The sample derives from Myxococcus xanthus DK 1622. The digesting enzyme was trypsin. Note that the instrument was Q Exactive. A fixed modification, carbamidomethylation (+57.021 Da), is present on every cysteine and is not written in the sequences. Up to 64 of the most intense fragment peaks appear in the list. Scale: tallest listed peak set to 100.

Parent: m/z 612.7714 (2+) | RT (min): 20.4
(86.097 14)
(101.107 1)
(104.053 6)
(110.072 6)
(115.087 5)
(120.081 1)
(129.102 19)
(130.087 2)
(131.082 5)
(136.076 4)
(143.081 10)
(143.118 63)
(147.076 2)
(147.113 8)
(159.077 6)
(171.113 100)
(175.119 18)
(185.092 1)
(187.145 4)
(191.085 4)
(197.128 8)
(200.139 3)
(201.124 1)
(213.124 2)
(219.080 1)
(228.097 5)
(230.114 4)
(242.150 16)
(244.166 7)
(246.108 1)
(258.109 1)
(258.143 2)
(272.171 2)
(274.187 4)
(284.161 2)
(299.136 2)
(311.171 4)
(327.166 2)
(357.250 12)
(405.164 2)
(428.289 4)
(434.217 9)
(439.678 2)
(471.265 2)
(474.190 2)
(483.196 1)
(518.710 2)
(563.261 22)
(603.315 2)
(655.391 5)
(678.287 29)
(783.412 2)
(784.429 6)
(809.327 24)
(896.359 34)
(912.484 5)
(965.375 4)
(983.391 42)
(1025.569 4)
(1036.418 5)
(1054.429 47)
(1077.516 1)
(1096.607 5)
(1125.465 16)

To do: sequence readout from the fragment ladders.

The neutral mass is 1223.528 Da for the 2+ precursor at m/z 612.7714.

y ladder, starting at 19.018 for water plus a proton, read from the C-terminus:
y1 175.119: +156.101 = R
y2 274.187: +99.068 = V
y3 434.217: +160.030 = C(+57.02)
y4 563.261: +129.044 = E
y5 678.287: +115.026 = D
y6 809.327: +131.040 = M
y7 896.359: +87.032 = S
y8 983.391: +87.032 = S
y9 1054.429: +71.038 = A
y10 1125.465: +71.036 = A
Intact peptide (MH+) less the final y ion: 99.07 = V

b ions: N-terminus first, starting mass one proton (1.007):
b2 171.113: +170.106 = possibly A + V, or G + L/I
b3 242.150: +71.037 = A

The matching peptide is VAASSMDECVR; 1223.527 Da is its calculated mass.

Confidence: very high
What each peak is: {"104.05": "Imm-M", "115.09": "int AA-CO", "131.08": "int AS-CO", "143.08": "int AA", "143.12": "a2", "159.08": "int AS", "171.11": "b2", "175.12": "y1", "191.09": "int SM-CO", "219.08": "int SM", "228.10": "int ASS-H2O", "230.11": "int AAS", "242.15": "b3", "246.11": "int ASS", "274.19": "y2", "311.17": "b4-H2O", "405.16": "y6 2+", "434.22": "y3", "439.68": "y7-H2O 2+", "483.20": "y8-H2O 2+", "518.71": "y9-H2O 2+", "563.26": "y4", "678.29": "y5", "809.33": "y6", "896.36": "y7", "965.38": "y8-H2O", "983.39": "y8", "1036.42": "y9-H2O", "1054.43": "y9", "1125.47": "y10"}